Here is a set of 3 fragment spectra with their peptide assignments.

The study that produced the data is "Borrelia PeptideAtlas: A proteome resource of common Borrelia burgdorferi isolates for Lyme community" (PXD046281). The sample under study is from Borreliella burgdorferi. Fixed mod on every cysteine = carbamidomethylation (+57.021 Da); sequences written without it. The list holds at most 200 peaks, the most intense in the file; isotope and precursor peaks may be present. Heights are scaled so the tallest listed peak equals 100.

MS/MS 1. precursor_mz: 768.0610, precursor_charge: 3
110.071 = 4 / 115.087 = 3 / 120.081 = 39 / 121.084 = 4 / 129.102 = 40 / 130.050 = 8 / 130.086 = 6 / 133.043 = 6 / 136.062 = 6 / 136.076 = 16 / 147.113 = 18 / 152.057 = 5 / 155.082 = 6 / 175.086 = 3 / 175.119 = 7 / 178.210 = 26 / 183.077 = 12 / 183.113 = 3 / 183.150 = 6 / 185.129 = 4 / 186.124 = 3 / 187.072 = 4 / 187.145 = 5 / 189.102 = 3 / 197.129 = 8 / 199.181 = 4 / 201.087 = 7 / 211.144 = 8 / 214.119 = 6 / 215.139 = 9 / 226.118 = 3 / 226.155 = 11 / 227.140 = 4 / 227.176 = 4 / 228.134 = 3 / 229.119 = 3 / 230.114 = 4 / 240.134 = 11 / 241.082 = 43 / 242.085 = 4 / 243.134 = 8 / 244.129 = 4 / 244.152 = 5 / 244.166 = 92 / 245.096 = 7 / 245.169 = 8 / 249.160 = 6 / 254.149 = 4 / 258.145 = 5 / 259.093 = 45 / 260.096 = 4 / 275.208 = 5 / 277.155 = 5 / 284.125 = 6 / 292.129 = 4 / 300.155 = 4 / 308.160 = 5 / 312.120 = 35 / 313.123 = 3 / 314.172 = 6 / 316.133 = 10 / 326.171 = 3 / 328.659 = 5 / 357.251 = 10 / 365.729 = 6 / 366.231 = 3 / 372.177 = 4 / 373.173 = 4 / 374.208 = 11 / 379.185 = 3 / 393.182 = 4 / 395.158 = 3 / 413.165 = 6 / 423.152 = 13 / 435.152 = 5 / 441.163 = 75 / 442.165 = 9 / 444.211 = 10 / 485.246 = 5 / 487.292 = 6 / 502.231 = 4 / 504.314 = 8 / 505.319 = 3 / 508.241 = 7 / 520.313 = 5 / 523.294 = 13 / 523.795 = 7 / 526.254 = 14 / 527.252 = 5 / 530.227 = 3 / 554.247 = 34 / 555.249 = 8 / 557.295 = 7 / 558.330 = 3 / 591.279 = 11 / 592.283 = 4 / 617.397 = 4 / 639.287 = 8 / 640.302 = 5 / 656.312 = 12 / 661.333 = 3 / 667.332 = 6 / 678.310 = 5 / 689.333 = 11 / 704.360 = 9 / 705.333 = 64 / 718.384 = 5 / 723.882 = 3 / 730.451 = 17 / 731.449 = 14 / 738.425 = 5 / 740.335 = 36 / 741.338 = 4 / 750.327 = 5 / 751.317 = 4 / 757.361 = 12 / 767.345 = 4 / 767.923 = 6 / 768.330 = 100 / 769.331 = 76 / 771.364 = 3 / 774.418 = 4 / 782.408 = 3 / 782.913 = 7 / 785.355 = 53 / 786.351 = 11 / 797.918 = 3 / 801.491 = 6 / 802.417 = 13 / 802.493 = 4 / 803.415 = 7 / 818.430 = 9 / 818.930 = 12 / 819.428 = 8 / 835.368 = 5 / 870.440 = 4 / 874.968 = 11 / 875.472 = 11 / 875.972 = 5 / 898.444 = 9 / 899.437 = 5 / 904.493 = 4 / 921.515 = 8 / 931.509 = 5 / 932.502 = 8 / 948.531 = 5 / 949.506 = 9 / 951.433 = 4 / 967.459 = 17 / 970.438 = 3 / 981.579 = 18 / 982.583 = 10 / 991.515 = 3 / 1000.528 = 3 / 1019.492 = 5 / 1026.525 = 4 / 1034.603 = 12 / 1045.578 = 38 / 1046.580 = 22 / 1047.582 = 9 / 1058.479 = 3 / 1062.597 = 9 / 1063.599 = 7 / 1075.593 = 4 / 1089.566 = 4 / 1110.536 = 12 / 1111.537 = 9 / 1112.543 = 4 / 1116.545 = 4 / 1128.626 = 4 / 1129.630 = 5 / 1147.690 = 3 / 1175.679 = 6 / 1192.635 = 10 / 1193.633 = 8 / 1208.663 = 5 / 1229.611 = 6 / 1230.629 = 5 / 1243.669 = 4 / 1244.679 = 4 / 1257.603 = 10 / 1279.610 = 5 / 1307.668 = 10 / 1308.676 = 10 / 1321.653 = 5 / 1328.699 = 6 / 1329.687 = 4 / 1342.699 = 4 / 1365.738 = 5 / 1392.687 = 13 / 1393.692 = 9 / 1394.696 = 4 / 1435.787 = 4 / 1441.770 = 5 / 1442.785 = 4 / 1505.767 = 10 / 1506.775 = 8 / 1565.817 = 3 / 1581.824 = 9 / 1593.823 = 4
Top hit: [Gln->pyro-Glu]-QAEEIIAEKDFPM[Oxidation]APLYIPK
Match confidence: very high
Elemental formula: C107H164N22O32S
Monoisotopic mass: 2301.1603 Da
Precursor mass error: +0.4 ppm
Intensity explained: 44%
Peak identities: 120.081 F immonium | 121.084 F immonium isotope | 129.102 y1-H2O | 130.086 y1-NH3 | 136.076 Y immonium | 147.113 y1 | 155.082 a2 | 183.077 b2 | 226.155 y2-H2O | 227.140 y2-NH3 | 244.166 y2 | 245.169 y2 isotope | 284.125 a3 | 312.120 b3 | 313.123 b3 isotope | 314.172 int IAE | 316.133 int PM[Oxidation]A | 357.251 y3 | 365.729 y6++ | 366.231 y6++ isotope | 372.177 int EEI | 373.173 int EKD | 374.208 int PLY | 413.165 a4 | 423.152 b4-H2O | 441.163 b4 | 442.165 b4 isotope | 444.211 int AEKD | 487.292 int PLYI | 520.313 y4 | 523.294 y9++ | 523.795 y9++ isotope | 526.254 a5 | 527.252 a5 isotope | 554.247 b5 | 555.249 b5 isotope | 667.332 b6 | 689.333 int PM[Oxidation]APLY | 718.384 y12++ | 730.451 y6 | 731.449 y6 isotope | 782.913 y13++ | 801.491 y7 | 802.493 y7 isotope | 818.430 y14++ | 818.930 y14++ isotope | 819.428 y14++ 2nd isotope | 874.968 y15++ | 875.472 y15++ isotope | 875.972 y15++ 2nd isotope | 931.509 y16++ | 948.531 y8 | 981.579 y9-CH4SO | 982.583 y9-CH4SO isotope | 1045.578 y9 | 1046.580 y9 isotope | 1047.582 y9 2nd isotope | 1110.536 b10 | 1111.537 b10 isotope | 1112.543 b10 2nd isotope | 1192.635 y10 | 1193.633 y10 isotope | 1229.611 a11 | 1230.629 a11 isotope | 1243.669 y11-CH4SO | 1244.679 y11-CH4SO isotope | 1257.603 b11 | 1307.668 y11 | 1308.676 y11 isotope | 1435.787 y12

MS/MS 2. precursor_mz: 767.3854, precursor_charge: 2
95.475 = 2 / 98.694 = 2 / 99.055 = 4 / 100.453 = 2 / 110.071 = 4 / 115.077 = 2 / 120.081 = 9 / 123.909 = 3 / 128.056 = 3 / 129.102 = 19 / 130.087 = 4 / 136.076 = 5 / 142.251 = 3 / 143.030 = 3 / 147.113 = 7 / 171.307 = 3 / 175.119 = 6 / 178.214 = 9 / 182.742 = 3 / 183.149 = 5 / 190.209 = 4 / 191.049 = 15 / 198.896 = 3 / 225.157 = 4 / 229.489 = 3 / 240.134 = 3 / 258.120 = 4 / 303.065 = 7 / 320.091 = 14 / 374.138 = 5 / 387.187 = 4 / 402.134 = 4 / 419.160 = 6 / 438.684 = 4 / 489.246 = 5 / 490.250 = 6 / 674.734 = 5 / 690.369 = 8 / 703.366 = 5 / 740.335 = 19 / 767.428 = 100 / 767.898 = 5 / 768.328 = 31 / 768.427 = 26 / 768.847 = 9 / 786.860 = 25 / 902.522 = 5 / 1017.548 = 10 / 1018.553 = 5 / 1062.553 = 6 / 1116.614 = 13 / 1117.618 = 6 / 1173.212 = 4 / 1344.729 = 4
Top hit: [Acetyl]-M[Oxidation]EVVDLVTAIEEK
Match confidence: high
Elemental formula: C66H112N14O25S
Monoisotopic mass: 1532.7644 Da
Precursor mass error: -5.3 ppm
Intensity explained: 18%
Peak identities: 129.102 y1-H2O | 130.087 y1-NH3 | 147.113 y1 | 387.187 y3-H2O | 690.369 y6 | 902.522 y8 | 1017.548 y9 | 1018.553 y9 isotope | 1116.614 y10 | 1117.618 y10 isotope | 1344.729 y12

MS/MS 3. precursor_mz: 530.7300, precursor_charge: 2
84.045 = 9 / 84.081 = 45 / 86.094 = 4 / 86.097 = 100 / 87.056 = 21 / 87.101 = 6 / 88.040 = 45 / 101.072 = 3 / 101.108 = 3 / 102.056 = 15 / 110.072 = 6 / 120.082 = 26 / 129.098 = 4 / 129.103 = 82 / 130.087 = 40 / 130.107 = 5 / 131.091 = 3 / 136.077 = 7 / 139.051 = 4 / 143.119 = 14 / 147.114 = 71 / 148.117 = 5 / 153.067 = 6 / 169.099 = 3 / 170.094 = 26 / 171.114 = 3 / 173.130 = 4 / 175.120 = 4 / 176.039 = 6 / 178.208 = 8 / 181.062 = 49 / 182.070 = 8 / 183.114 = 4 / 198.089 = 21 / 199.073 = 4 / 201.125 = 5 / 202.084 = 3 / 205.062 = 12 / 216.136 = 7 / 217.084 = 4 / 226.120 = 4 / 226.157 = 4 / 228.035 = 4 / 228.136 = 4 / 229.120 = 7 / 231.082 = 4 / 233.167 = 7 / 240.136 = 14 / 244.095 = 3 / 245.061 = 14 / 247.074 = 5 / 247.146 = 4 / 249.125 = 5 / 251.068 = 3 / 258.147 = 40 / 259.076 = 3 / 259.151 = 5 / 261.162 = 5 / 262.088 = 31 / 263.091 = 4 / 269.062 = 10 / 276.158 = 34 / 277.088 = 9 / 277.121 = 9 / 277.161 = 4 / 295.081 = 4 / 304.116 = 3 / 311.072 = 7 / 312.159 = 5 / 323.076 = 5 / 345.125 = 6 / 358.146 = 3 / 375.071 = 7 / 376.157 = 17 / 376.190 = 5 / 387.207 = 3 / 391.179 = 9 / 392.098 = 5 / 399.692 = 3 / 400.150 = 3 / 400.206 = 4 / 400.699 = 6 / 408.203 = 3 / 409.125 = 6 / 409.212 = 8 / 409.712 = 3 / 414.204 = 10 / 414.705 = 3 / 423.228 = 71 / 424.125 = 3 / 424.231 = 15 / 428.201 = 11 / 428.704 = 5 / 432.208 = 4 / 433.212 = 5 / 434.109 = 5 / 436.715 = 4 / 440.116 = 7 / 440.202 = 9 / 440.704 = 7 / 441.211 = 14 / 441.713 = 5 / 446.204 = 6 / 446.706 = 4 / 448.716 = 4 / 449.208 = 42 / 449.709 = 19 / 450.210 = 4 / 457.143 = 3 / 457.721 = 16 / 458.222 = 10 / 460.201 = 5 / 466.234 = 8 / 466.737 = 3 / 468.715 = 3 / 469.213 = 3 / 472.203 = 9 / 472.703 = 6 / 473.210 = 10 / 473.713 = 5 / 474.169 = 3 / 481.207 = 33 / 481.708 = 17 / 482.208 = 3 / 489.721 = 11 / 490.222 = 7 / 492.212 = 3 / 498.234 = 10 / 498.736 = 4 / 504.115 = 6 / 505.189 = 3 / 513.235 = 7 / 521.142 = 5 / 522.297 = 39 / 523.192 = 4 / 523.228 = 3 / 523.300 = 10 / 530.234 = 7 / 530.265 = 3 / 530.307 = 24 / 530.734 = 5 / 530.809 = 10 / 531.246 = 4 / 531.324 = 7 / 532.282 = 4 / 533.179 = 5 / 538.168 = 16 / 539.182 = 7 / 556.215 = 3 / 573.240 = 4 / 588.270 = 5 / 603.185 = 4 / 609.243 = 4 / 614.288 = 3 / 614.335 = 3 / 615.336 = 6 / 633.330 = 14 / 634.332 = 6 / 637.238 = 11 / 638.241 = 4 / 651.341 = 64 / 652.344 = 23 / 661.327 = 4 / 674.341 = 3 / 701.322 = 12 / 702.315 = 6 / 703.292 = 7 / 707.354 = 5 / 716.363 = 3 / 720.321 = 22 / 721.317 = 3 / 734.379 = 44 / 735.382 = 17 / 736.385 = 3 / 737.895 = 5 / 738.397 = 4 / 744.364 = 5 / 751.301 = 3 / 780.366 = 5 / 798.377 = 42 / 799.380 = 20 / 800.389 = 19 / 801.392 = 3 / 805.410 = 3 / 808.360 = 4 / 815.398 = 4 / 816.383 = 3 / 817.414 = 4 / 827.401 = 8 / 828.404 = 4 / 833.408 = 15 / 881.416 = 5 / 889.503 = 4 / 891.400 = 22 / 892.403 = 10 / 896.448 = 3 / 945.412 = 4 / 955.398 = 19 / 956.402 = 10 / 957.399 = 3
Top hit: NM[Oxidation]M[Oxidation]EVFEK isolated at M+1
Match confidence: very high
Elemental formula: C44H70N10O16S2
Monoisotopic mass: 1058.4413 Da
Intensity explained: 49%
Peak identities: 84.045 E-H2O immonium | 84.081 K-NH3 immonium | 87.056 a1 | 101.108 K immonium | 102.056 E immonium | 120.082 F immonium | 129.103 y1-H2O | 130.087 y1-NH3 | 130.107 y1-H2O isotope | 131.091 y1-NH3 isotope | 147.114 y1 | 148.117 y1 isotope | 198.089 b2-CH4SO | 245.061 b2-NH3 | 258.147 y2-H2O | 259.151 y2-H2O isotope | 262.088 b2 | 263.091 b2 isotope | 276.158 y2 | 277.161 y2 isotope | 345.125 b3-CH4SO | 358.146 int M[Oxidation]EV-H2O | 376.157 int M[Oxidation]EV | 376.190 int EVF | 391.179 y6-NH3++ | 392.098 b3-NH3 | 399.692 y6++ | 409.125 b3 | 423.228 y3 | 424.125 int M[Oxidation]M[Oxidation]E | 424.231 y3 isotope | 441.211 y7-CH4SO++ | 441.713 y7-CH4SO++ isotope | 473.210 y7++ | 473.713 y7++ isotope | 474.169 b4-CH4SO | 498.234 precursor-CH4SO++ | 498.736 precursor-CH4SO++ isotope | 521.142 b4-NH3 | 522.297 y4 | 523.192 int M[Oxidation]M[Oxidation]EV | 523.228 int M[Oxidation]EVF | 523.300 y4 isotope | 530.234 precursor++ | 530.734 precursor++ isotope | 538.168 b4 | 573.240 b5-CH4SO | 609.243 a5 | 633.330 y5-H2O | 634.332 y5-H2O isotope | 637.238 b5 | 638.241 b5 isotope | 651.341 y5 | 652.344 y5 isotope | 734.379 y6-CH4SO | 735.382 y6-CH4SO isotope | 736.385 y6-CH4SO 2nd isotope | 780.366 y6-H2O | 798.377 y6 | 799.380 y6 isotope | 800.389 y6 2nd isotope | 801.392 y6 3rd isotope | 881.416 y7-CH4SO | 945.412 y7